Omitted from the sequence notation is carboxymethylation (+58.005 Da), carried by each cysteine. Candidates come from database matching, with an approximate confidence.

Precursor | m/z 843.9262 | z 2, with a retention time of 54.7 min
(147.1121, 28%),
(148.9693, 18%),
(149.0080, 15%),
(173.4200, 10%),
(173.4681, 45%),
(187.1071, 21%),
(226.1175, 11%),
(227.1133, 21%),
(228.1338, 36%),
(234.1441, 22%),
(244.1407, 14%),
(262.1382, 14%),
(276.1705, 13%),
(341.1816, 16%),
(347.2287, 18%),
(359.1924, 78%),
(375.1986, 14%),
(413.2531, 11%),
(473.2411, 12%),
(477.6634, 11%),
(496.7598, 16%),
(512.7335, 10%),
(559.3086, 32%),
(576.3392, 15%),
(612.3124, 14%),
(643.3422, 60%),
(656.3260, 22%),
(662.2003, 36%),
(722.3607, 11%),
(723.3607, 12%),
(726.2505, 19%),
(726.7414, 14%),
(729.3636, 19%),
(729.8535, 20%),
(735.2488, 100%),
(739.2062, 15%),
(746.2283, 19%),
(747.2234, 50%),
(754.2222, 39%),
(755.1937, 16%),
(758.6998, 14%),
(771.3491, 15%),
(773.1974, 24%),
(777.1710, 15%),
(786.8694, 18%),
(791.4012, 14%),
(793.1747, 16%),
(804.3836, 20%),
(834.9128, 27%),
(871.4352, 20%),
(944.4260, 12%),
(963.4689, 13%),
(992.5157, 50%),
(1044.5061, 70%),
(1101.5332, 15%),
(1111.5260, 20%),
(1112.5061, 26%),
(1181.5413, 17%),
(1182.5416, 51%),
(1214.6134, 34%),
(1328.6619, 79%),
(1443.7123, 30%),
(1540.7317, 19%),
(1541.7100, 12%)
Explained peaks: y1 = 147.1121 | b2-NH3 = 227.1133 | b2 = 244.1407 | y2 = 262.1382 | y3-H2O = 341.1816 | y3 = 359.1924 | y4 = 473.2411 | y6 = 643.3422 | b12-NH3 2+ = 656.3260 | y13 2+ = 722.3607 | y14-H2O 2+ = 791.4012 | prec-H2O 2+ = 834.9128 | b9 = 1044.5061 | b10 = 1101.5332 | b11 = 1214.6134 | b12 = 1328.6619 | y13 = 1443.7123 | b14 = 1540.7317
First choice: SRPTSITWDGLNPDK
Confidence: confident
Calculated monoisotopic mass: 1685.8373 Da
Error: +0.3 ppm
Cleavages seen: 7 of 14
Source protein: Phosphatidylethanolamine-binding protein 1 (PEBP1, A0A8D1IYQ4)
Residues: 48-62
Protein's organism: Sus scrofa
Precursor neutral mass: 1685.838 Da
Residues whose order the peaks leave open: S1-R2, P3-D9

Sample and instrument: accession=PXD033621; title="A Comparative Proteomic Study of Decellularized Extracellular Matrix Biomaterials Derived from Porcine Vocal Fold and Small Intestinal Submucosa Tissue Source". Material from Sus scrofa was analysed. The sample: material: vocal fold; treatment: native (not decellularized). The proteins underwent trypsin digestion. Instrument used: Orbitrap Fusion.